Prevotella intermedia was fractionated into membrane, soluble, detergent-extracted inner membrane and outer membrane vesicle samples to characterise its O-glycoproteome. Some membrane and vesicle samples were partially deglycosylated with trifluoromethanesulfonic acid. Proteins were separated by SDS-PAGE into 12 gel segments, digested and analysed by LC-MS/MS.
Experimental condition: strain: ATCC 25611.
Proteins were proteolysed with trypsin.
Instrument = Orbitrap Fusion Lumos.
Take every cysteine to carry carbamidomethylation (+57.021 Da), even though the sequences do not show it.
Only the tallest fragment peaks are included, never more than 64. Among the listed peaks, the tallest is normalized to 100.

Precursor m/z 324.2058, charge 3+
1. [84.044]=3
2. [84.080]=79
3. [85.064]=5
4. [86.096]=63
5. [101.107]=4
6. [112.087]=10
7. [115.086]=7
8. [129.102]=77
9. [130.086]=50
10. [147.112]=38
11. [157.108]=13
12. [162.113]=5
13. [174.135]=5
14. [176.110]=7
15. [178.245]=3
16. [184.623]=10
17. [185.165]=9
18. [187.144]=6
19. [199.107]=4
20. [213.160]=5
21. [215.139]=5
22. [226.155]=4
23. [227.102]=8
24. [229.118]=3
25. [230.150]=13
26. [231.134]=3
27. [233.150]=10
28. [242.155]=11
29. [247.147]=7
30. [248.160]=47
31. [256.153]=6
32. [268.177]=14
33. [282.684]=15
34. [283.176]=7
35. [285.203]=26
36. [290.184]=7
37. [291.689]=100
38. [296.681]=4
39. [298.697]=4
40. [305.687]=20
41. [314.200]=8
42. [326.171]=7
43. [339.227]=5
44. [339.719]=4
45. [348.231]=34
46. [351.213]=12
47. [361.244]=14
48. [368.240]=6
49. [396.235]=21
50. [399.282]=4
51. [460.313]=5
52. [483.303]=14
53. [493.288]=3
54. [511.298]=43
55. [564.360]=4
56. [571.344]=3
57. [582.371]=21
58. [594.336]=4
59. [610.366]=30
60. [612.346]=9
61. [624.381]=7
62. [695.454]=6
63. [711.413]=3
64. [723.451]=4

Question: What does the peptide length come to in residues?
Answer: 8 residues long.

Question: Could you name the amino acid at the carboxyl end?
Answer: K (lysine).

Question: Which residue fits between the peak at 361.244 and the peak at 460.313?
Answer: gap=99.069; residue=valine (V); residue mass=99.068

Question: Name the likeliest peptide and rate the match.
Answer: RKPEVITK
ID confidence: 0.99

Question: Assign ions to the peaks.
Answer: {"immonium E-H2O": 84.044, "immonium K-NH3": 84.080, "immonium L/I": 86.096, "immonium K": 101.107, "immonium R-NH3": 112.087, "y1-H2O": 129.102, "y1-NH3": 130.086, "y1": 147.112, "y2-H2O": 230.150, "y2-NH3": 231.134, "b4-H2O^2+": 247.147, "y2": 248.160, "b4^2+": 256.153, "b2-NH3": 268.177, "b2": 285.203, "b5-H2O^2+": 296.681, "b5^2+": 305.687, "int PEV": 326.171, "y3": 361.244, "y4": 460.313, "a4": 483.303, "b4-H2O": 493.288, "b4": 511.298, "y5-H2O": 571.344, "a5": 582.371, "b5": 610.366, "a6": 695.454, "b6": 723.451}

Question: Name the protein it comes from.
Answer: Major outer membrane protein OmpA (PI172_1321, A0AAD1F7C5), residues 276 to 283 (not unique: other genes encoding it, 11).

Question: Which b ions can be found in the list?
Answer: b2, b4, b5 and b6.

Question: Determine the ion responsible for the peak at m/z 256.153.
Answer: m/z: 256.153 | Ion: b4^2+ | Description: the first 4 residues (RKPE), charge 2+